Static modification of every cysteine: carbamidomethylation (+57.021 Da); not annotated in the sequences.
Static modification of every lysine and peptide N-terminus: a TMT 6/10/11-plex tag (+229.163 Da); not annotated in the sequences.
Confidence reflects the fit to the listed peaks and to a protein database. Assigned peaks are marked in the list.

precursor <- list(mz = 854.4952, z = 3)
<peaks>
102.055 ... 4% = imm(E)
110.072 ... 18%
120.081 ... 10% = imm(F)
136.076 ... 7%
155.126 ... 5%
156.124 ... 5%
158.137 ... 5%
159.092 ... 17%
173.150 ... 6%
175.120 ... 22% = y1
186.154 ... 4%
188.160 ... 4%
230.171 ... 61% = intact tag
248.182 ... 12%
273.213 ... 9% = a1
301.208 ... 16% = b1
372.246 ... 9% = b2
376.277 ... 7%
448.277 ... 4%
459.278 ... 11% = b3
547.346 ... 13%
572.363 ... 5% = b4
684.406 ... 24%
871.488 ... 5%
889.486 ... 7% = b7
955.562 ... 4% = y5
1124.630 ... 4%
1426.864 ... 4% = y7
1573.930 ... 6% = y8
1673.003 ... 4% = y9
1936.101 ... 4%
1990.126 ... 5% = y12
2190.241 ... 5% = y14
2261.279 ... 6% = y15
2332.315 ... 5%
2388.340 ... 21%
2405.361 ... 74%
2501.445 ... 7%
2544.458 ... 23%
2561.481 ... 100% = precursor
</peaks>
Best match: AASITSEVFNKFFKER (99%)
PTMs: only the fixed ones
Chemical formula: C110[13C]12H192N25[15N]3O31
Calculated mass: 2560.4622 Da
Mass error: +0.6 ppm
Bond coverage: 9 of 15

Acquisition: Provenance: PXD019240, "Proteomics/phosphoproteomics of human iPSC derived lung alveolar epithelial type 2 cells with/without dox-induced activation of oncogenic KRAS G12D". Species sampled: Homo sapiens. Recorded for this sample: strain: iPSC line with NKX2-1 GFP and SFTPC tdTomato reporters; material: iPSC-derived alveolar epithelial type 2 cells; genotype: doxycycline-inducible KRAS G12D in AAVS1; extract: whole proteome; tmt mix: doxycycline vs vehicle. Proteins were proteolysed with trypsin. Source instrument: Q Exactive HF-X. The software merged each recognised isotope cluster into one peak at charge 1.